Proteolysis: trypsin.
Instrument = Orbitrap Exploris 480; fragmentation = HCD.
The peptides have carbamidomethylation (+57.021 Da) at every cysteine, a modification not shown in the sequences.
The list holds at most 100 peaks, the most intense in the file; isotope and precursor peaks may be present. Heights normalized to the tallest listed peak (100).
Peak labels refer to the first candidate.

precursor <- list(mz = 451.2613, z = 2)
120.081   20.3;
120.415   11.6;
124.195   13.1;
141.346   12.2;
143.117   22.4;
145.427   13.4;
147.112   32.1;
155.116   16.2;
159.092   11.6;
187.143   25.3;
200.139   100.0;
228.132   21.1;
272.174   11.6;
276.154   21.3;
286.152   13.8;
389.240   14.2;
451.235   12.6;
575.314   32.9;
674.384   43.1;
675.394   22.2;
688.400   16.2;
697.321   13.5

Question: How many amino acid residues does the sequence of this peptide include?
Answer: Residues: 7.

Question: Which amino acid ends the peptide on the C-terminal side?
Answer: Residue: lysine (K).

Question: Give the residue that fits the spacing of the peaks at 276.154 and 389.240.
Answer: gap=113.086; residue=leucine or isoleucine (L/I); residue mass=113.084

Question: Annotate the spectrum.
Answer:
147.11	y1
276.15	y2
389.24	y3
575.31	y4
674.38	y5
228.13	b2
200.14	a2
286.15	internal VW
159.09	immonium W

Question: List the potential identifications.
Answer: NIVWIEK (prob. 99%)

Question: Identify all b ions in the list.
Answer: b2.

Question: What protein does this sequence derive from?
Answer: Large ribosomal subunit protein mL37 (mrpl-37, O18199), residues 385 to 391.

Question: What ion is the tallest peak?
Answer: m/z 200.139 is assigned as a2, that is, the first 2 residues (NI), charge 1+, minus CO.

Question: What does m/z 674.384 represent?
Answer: m/z 674.384 corresponds to y5, i.e. the last 5 residues (VWIEK), charge 1+.